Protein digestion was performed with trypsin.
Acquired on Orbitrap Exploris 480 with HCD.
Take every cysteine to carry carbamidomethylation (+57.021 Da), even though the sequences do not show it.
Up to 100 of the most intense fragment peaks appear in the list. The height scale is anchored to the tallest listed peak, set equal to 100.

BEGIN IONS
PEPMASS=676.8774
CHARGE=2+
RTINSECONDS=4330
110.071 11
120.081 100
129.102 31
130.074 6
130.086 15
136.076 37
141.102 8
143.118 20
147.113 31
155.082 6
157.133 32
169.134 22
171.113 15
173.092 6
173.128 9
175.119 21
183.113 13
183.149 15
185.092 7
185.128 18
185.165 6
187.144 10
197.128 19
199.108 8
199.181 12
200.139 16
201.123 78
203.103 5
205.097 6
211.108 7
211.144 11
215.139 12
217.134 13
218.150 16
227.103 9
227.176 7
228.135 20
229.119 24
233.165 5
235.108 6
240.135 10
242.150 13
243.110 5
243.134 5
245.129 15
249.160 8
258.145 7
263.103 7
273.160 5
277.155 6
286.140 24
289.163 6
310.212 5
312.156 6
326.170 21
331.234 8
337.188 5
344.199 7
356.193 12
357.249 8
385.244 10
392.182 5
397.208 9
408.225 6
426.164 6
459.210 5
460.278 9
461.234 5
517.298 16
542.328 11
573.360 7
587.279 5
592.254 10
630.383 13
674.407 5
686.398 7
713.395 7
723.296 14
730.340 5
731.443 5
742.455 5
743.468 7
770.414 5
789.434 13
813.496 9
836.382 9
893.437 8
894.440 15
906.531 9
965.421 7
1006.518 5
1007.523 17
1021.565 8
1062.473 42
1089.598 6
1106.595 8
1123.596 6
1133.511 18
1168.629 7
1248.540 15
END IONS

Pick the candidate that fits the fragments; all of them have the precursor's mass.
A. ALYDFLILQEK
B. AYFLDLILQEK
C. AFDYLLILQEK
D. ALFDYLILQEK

D, sequence ALFDYLILQEK.

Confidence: 0.99
Labelled peaks:
120.08  imm. F
129.10  y1-H2O
130.09  y1-NH3
136.08  imm. Y
147.11  y1
157.13  a2
185.13  b2
258.15  y2-H2O
392.18  internal DYL
426.16  internal FDY
517.30  y4
630.38  y5
743.47  y6
906.53  y7
1021.57  y8
1168.63  y9